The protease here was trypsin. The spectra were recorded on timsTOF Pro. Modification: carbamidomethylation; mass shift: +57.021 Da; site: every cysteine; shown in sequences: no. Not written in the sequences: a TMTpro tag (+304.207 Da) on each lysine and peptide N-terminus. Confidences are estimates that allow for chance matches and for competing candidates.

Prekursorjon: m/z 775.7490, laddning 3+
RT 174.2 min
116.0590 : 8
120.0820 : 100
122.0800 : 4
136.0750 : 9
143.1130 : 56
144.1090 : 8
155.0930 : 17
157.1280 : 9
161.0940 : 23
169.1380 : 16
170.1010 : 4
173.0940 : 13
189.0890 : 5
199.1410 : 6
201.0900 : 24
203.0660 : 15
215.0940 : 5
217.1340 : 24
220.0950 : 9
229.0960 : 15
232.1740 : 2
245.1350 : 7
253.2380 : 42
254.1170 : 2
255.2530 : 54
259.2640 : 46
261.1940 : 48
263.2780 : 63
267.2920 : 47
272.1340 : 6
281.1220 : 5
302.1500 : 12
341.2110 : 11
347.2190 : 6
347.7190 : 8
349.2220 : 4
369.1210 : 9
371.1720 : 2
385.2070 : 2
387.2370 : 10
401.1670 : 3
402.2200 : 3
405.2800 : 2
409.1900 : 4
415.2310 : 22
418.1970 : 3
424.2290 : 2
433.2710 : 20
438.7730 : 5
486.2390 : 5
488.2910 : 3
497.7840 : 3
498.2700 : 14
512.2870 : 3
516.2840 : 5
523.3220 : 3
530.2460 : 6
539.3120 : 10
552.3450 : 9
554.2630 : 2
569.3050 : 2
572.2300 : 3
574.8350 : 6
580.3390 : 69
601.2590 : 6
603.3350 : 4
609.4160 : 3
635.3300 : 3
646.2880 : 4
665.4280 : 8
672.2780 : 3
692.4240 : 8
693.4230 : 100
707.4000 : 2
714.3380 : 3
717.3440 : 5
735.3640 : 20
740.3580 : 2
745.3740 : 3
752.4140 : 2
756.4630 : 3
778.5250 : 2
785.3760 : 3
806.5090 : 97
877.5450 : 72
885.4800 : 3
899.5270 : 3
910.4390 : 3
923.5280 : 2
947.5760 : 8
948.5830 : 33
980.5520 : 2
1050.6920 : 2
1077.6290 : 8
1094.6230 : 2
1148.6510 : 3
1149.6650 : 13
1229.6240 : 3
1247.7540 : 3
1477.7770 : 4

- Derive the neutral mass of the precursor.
  Computed: 2324.225 Da. Method: (m/z − 1.00728) × 3.

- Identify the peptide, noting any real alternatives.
  QFLLAAEAVDDIPFGITSN
Assignment confidence: high, 99%

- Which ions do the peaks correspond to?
  y2	220.0950
y7	735.3640
b1	433.2710
b2	580.3390
b3	693.4230
b4	806.5090
b5	877.5450
b6	948.5830
b7	1077.6290
b8	1148.6510
b11	1477.7770
y2-NH3	203.0660
a1	405.2800
a2	552.3450
a3	665.4280
PFG internal	302.1500
LAAE internal	385.2070
AVDD internal	401.1670
IPFG internal	415.2310
PFGIT internal	516.2840
imm F	120.0820

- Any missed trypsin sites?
  Zero missed sites.

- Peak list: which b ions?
  b1, b2, b3, b4, b5, b6, b7, b8 and b11.